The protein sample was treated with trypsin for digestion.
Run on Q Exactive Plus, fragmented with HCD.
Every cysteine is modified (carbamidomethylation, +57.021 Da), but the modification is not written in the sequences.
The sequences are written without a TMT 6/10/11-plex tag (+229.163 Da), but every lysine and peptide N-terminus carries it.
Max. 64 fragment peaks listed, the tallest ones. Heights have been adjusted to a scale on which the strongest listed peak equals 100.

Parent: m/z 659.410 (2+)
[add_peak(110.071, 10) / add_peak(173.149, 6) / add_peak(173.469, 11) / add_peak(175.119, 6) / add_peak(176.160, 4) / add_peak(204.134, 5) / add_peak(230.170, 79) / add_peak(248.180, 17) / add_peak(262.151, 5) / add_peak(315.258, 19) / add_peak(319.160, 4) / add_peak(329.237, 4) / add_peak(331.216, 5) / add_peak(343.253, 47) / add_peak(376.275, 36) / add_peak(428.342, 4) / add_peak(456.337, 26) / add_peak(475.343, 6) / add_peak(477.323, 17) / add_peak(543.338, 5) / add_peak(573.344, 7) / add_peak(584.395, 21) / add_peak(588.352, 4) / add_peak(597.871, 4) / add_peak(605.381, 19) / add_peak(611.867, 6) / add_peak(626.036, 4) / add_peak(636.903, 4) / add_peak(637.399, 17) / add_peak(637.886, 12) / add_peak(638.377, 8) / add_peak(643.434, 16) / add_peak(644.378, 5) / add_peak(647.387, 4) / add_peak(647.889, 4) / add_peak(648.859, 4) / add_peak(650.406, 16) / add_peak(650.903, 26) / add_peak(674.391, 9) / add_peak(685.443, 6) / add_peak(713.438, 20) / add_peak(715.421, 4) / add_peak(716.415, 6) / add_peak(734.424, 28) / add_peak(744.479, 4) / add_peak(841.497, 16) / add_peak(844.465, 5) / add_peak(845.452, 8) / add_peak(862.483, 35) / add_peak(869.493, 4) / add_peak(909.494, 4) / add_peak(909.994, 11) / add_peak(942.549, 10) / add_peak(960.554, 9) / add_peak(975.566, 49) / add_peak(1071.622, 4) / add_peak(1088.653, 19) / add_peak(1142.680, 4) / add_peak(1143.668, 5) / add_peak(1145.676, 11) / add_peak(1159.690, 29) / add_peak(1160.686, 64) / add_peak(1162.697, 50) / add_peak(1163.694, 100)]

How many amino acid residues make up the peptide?
Residue count: 7.

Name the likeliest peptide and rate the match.
LLQEQTK, 99%

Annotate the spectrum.
tag ion at 230.170 | a1 at 315.258 | b1 at 343.253 | y1 at 376.275 | a2 at 428.342 | b2 at 456.337 | y2 at 477.323 | b3 at 584.395 | y3-NH3 at 588.352 | y3 at 605.381 | precursor-H2O(2+) at 650.406 | precursor-NH3(2+) at 650.903 | a4 at 685.443 | b4 at 713.438 | y4-H2O at 716.415 | y4 at 734.424 | b5 at 841.497 | y5-H2O at 844.465 | y5-NH3 at 845.452 | y5 at 862.483 | b6 at 942.549 | y6 at 975.566